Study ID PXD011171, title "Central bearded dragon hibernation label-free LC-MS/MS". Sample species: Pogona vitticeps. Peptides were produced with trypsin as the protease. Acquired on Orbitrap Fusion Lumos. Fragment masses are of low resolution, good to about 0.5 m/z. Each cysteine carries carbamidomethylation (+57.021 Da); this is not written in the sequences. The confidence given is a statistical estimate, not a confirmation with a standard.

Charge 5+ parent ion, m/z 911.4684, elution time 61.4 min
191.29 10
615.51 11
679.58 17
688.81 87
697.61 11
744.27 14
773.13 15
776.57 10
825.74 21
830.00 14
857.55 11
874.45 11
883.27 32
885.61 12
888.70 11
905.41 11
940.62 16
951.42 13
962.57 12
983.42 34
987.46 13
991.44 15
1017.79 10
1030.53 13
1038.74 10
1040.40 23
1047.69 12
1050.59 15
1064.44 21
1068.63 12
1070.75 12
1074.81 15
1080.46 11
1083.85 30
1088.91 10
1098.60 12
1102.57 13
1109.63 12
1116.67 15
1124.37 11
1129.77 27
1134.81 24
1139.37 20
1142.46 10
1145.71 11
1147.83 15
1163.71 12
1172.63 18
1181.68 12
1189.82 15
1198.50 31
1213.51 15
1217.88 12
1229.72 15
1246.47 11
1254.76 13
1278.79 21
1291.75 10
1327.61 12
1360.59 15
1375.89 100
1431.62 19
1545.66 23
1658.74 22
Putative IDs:
1) AFNYVDDRESYANIQMQLTQSNSINFQPPIQDKPLKVLK [strong, 90%]
Modifications: none | Calculated mass: 4552.3060 Da | Mass error: -0.1 ppm | Bond coverage: 18 of 38 | Protein: Fibrinogen alpha chain (FGA, A0A6J0SKZ0) | Position in protein: 201-239 | Organism: Pogona vitticeps | Precursor neutral mass: 4552.306 Da | Order not shown by the fragments: A1-Y11, Q15-Q17, S23-I24, N25-Q27, P34-K39
Peak labels: y6-H2O or y12-H2O^2 = 679.58, y12^2 = 688.81, y6 = 697.61, y7 = 825.74, b14^2 = 830.00, y15^2 = 883.27, y8 = 940.62, y17^2 = 983.42, y18^2 = 1040.40, y9-H2O = 1050.59, y9 = 1068.63, y19-H2O^2 = 1074.81, b18^2 = 1080.46, y19^2 = 1083.85, y20^2 = 1147.83, y10-H2O = 1163.71, y10 = 1181.68, y21^2 = 1198.50, y22^2 = 1254.76, y11 = 1278.79, b11 = 1360.59, y12 = 1375.89, b12 = 1431.62, b13 = 1545.66, b14 = 1658.74